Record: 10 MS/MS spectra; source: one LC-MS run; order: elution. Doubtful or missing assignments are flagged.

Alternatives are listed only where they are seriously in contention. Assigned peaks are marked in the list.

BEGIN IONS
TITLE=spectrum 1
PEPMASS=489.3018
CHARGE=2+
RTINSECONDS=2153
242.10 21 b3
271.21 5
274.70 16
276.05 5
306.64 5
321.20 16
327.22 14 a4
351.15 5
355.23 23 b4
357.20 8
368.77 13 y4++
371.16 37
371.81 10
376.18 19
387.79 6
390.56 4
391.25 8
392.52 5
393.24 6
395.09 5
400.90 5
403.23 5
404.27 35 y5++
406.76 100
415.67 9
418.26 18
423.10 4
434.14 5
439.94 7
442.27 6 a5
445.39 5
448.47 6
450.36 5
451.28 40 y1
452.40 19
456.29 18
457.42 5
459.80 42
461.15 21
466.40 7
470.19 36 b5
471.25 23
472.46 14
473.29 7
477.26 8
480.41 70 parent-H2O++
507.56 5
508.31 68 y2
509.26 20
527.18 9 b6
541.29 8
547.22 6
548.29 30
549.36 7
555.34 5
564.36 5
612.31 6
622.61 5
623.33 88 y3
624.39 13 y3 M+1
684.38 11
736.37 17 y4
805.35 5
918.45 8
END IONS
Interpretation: GIALDGK(+304.21), fairly confident, 85%; else GLALDGK(+304.21), doubtful, 15%

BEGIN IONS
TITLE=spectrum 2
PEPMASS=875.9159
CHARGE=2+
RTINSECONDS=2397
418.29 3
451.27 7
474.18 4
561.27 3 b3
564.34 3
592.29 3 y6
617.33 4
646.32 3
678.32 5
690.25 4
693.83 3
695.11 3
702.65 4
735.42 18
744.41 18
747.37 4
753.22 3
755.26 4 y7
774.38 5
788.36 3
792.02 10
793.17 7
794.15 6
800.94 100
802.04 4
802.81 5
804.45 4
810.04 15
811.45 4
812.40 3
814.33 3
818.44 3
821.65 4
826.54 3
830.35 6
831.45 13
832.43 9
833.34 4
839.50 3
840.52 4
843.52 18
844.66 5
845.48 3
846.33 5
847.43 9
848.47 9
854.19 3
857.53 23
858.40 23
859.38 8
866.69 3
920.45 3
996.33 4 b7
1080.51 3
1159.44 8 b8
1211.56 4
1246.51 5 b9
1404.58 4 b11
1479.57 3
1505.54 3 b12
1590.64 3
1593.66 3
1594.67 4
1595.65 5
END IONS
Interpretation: (+304.21)-AANSC(+57.02)TSYSGTTLN, fairly confident, 85%

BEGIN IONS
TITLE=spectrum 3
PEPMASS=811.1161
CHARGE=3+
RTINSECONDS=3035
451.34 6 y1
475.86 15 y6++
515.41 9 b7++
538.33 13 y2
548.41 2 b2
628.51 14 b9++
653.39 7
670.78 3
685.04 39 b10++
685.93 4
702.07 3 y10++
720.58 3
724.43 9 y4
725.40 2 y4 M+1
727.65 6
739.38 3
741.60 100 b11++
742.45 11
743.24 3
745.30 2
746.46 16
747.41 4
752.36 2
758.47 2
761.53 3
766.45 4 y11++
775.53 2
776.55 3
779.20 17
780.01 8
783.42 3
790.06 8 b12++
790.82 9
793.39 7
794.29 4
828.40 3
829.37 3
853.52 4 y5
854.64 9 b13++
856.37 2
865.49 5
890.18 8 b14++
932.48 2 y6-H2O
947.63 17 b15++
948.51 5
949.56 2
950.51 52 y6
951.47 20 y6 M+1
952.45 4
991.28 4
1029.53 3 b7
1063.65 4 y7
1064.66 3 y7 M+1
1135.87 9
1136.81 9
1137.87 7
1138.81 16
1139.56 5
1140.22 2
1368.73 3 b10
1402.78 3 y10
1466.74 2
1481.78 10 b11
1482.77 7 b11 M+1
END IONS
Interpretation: (+304.21)-SRPASPEPELLPEADSK(+304.21), confident, 99%

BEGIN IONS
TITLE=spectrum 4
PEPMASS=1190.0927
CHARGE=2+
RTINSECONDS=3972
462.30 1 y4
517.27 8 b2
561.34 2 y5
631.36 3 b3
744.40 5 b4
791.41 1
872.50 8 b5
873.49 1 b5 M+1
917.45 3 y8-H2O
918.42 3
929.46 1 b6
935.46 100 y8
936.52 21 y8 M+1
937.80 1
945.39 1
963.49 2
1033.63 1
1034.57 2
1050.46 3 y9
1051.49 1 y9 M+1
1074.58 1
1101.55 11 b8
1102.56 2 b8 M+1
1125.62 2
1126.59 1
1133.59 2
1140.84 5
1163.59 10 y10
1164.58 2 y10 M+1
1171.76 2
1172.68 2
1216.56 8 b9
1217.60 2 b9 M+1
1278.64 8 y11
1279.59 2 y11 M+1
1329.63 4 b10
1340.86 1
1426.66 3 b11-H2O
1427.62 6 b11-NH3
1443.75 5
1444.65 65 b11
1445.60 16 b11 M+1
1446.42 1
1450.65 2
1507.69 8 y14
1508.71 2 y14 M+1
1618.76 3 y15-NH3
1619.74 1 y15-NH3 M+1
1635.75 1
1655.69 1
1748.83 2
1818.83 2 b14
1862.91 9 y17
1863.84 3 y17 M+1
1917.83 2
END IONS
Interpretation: (+304.21)-PDNLQGGDDLDPNYVLSSR, confident, 99%

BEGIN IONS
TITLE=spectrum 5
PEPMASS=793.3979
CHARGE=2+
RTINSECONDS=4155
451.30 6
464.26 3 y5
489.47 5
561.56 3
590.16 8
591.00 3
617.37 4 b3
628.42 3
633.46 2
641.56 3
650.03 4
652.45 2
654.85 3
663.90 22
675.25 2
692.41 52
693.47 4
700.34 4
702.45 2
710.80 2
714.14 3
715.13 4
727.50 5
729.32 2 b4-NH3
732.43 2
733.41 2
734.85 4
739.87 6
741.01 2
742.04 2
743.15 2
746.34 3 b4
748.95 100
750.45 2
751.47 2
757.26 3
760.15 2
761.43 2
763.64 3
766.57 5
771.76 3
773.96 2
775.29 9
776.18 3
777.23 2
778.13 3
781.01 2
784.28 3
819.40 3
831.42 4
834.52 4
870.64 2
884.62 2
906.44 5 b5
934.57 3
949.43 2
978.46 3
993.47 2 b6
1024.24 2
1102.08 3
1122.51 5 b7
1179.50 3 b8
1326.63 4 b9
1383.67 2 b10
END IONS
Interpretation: (+304.21)-AIQEC(+57.02)SEGFGLA, fairly confident, 90%

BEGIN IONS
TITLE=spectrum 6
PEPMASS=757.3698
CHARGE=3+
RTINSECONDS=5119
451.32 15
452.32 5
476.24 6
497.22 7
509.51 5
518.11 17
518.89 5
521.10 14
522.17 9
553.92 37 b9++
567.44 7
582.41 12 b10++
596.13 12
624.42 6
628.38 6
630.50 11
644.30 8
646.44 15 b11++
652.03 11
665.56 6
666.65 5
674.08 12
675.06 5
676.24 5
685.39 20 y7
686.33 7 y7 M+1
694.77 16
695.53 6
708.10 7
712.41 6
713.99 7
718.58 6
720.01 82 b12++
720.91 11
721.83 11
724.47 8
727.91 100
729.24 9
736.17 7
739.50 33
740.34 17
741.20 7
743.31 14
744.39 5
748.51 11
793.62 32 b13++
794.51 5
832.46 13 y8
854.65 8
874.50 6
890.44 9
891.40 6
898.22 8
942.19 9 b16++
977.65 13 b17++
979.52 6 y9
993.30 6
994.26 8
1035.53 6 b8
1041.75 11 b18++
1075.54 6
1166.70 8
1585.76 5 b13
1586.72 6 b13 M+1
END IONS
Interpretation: (+304.21)-LSGGDDDAAGQFFPEAAQVA, tentative, 60%

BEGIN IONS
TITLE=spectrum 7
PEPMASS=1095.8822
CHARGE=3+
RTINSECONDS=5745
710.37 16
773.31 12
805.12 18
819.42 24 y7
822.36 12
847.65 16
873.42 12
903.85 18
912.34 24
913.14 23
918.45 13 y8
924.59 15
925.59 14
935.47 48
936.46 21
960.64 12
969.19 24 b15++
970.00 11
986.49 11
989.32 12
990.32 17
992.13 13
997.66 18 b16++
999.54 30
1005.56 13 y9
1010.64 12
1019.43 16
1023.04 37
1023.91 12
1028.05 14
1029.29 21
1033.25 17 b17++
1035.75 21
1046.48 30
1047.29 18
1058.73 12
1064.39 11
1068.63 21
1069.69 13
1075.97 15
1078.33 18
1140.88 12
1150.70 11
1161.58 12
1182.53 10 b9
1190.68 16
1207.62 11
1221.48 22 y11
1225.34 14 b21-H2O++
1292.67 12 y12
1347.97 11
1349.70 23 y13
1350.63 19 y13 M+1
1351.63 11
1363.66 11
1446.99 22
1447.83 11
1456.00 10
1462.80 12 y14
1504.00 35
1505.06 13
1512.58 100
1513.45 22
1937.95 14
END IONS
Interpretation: (+304.21)-TGTAEMSSILEER(+0.98)ILGADTSVDLEETGR, tentative, 40%

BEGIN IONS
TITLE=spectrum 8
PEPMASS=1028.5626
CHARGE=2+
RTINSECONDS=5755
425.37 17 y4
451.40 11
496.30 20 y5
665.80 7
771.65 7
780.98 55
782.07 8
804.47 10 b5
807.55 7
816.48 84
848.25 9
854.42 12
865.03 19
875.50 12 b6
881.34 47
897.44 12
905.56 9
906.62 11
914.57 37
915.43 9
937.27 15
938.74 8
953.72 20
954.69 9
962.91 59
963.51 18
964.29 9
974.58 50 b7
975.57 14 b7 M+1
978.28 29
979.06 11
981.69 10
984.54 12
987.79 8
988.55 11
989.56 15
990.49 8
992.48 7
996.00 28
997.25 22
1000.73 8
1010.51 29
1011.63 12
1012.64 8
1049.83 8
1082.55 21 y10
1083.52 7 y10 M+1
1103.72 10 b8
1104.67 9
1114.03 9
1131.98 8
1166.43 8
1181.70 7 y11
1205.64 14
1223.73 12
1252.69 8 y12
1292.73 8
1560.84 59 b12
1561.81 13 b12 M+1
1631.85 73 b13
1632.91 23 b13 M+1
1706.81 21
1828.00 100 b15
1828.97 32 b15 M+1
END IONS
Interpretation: (+304.21)-LSDALAVEDDQVAPVPL, fairly confident, 90%

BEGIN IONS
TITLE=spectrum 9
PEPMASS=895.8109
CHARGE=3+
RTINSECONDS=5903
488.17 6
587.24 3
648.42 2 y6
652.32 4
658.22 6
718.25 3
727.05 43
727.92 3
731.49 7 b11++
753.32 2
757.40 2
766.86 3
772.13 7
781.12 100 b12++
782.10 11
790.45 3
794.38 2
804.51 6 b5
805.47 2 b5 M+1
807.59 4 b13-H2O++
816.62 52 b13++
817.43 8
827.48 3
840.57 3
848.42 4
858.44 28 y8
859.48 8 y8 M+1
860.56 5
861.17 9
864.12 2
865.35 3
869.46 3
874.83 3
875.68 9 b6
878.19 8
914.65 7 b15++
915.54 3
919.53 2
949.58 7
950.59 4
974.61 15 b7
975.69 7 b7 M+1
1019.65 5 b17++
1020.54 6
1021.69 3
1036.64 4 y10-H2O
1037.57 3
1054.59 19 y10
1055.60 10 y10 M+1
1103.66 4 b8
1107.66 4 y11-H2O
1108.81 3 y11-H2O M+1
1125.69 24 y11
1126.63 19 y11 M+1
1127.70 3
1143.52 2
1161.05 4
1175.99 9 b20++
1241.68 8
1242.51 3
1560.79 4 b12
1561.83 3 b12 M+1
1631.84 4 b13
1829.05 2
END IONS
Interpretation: (+304.21)-LSDALAVEDDQVAPVPLNVVETS, fairly confident, 90%

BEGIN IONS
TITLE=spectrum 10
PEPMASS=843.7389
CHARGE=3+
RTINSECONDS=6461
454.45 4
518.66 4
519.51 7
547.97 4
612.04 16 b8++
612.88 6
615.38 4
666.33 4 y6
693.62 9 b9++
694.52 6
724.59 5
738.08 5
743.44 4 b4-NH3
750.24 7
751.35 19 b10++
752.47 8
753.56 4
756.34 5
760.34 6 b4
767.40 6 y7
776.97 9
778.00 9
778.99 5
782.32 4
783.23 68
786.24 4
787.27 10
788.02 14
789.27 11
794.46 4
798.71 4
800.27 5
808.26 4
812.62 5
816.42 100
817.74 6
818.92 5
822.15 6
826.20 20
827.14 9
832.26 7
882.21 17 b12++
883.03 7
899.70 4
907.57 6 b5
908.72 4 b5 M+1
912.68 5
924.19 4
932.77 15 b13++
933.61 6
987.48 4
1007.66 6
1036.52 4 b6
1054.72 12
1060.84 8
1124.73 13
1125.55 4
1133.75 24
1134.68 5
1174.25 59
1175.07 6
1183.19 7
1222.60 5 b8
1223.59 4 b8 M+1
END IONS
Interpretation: (+304.21)-LIDNFEGEYDYVTNEGTVF, fairly confident, 90%

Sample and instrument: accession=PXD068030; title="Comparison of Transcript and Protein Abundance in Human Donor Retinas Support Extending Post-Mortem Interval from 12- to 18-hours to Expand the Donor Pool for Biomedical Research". Material from Homo sapiens was analysed. Experimental condition: material: retina (macular punch inferior to fovea); mixed in multiplex: post-mortem interval 12 h and 18 h, 7 donors; fraction: high pH fraction 20% acetonitrile. The peptides come from proteins digested with trypsin. MS instrument: Orbitrap Eclipse | fragmentation: CID. Low-resolution MS/MS; allow 0.5 m/z on fragment masses.